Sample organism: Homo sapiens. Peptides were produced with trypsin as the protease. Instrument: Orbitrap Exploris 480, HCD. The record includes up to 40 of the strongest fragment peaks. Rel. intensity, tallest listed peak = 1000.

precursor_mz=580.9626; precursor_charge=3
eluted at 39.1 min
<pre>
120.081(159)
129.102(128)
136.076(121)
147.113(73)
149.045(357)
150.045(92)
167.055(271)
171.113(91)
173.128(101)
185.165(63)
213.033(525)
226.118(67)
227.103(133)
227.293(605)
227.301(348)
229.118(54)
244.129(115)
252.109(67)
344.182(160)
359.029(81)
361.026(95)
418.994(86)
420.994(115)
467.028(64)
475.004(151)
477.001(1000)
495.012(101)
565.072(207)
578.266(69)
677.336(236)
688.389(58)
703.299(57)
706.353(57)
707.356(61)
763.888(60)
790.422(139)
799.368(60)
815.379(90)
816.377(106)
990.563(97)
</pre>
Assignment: HNPTGAVLFM(+15.99)GQIN(+0.98)KP
Match probability: 20%
Close rivals: HNPTGAVLFM(+15.99)GQ(+0.98)INKP - 10%; something else - 70%
Peak identities (first sequence):
120.081  imm. F
252.109  b2+
578.266  b6+
677.336  b7+
790.422  b8+